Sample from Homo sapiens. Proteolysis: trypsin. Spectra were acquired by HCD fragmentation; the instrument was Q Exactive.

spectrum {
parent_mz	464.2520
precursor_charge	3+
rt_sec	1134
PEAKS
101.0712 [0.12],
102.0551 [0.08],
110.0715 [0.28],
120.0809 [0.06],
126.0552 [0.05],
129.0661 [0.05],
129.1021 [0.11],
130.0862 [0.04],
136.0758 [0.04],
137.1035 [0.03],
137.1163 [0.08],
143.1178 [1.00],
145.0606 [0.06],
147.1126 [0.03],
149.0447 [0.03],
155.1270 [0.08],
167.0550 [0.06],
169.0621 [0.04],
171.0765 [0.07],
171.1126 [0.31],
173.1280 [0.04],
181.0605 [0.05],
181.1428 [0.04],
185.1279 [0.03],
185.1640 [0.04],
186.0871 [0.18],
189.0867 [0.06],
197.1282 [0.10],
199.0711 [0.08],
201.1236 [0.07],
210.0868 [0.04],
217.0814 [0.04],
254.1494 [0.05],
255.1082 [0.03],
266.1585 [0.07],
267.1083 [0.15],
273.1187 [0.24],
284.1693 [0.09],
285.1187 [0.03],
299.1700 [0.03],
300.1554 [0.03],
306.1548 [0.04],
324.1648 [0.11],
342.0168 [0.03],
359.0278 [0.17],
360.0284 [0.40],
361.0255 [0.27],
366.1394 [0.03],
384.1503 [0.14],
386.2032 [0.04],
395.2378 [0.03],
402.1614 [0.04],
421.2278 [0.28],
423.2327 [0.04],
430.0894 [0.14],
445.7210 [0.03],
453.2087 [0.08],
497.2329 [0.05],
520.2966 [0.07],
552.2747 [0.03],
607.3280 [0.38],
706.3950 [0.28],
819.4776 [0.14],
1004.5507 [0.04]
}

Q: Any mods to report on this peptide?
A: Yes. Mods: a heavy SILAC label on K13.

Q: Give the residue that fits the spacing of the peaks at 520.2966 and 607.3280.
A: Gap 87.0314: serine (S), residue mass 87.0320.

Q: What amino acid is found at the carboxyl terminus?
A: K, lysine.

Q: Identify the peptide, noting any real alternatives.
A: AVESGQLVSVHEK[Label:13C(6)15N(2)]
Confidence in the match: high, 99%

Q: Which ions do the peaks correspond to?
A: immonium Q at 101.0712 | immonium E at 102.0551 | immonium H at 110.0715 | y1-H2O at 137.1163 | a2 at 143.1178 | int(SG) at 145.0606 | y1 at 155.1270 | b2 at 171.1126 | int(GQ) at 186.0871 | int(ES-CO) at 189.0867 | int(ES-H2O) at 199.0711 | int(ES) at 217.0814 | int(SGQ-H2O) at 255.1082 | y2-H2O at 266.1585 | int(HE) at 267.1083 | int(SGQ) at 273.1187 | y2 at 284.1693 | int(GQL) at 299.1700 | b3 at 300.1554 | int(SVH-H2O) at 306.1548 | int(SVH) at 324.1648 | int(SGQL) at 386.2032 | int(ESGQ) at 402.1614 | y3 at 421.2278 | int(VSVH) at 423.2327 | int(SVHE) at 453.2087 | y4 at 520.2966 | y5 at 607.3280 | y6 at 706.3950 | y7 at 819.4776 | y9 at 1004.5507

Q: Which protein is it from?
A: rRNA-processing protein UTP23 homolog (UTP23, Q9BRU9), residues 160 to 172.

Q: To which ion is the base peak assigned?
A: Assignment for m/z 143.1178: a2, i.e. the first 2 residues (AV), charge 1+, minus CO.